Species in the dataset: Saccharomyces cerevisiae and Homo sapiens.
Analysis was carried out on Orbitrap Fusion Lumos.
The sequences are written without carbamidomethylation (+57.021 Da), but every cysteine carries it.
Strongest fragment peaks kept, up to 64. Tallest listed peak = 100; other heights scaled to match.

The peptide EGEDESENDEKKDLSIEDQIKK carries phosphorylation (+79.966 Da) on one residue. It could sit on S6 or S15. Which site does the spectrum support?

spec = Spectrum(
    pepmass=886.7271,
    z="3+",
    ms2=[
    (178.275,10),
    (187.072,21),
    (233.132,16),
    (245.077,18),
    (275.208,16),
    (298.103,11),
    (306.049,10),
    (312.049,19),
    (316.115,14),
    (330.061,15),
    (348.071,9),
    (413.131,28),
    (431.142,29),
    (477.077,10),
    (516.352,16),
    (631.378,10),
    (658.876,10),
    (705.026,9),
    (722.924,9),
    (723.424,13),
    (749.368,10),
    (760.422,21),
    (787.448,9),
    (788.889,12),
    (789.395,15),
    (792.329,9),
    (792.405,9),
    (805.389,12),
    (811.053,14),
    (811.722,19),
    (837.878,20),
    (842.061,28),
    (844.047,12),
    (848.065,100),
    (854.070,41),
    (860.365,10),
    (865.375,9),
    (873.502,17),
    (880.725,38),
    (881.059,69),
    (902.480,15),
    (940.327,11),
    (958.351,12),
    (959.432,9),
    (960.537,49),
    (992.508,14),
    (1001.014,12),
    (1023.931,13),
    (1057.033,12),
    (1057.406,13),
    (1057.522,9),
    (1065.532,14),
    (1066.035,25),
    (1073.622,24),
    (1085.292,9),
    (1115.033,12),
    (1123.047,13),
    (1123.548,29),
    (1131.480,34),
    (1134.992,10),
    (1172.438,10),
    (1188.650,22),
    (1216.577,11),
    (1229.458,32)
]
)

Modification site S6, peptide EGEDES(ph)ENDEKKDLSIEDQIKK. Ion(s) y8 at 960.537, y9 at 1073.622 and y10 at 1188.650: match for S6, no match for S15.

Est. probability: 99%
Peak assignments: 187.07 b2 | 245.08 internal ED | 275.21 y2 | 298.10 b3-H2O | 316.12 b3 | 413.13 b4-H2O | 431.14 b4 | 516.35 y4 | 631.38 y5 | 658.88 y11²⁺ | 722.92 y12²⁺ | 723.42 y12²⁺ iso1 | 760.42 y6 | 787.45 y13²⁺ | 854.07 parent-H3PO4³⁺ | 873.50 y7 | 880.73 parent-H2O³⁺ | 881.06 parent-NH3³⁺ | 960.54 y8 | 1001.01 y17-H3PO4²⁺ | 1065.53 y18-H3PO4²⁺ | 1066.04 y18-H3PO4²⁺ iso1 | 1073.62 y9 | 1085.29 b9 | 1123.05 y19-H3PO4²⁺ | 1123.55 y19-H3PO4²⁺ iso1 | 1188.65 y10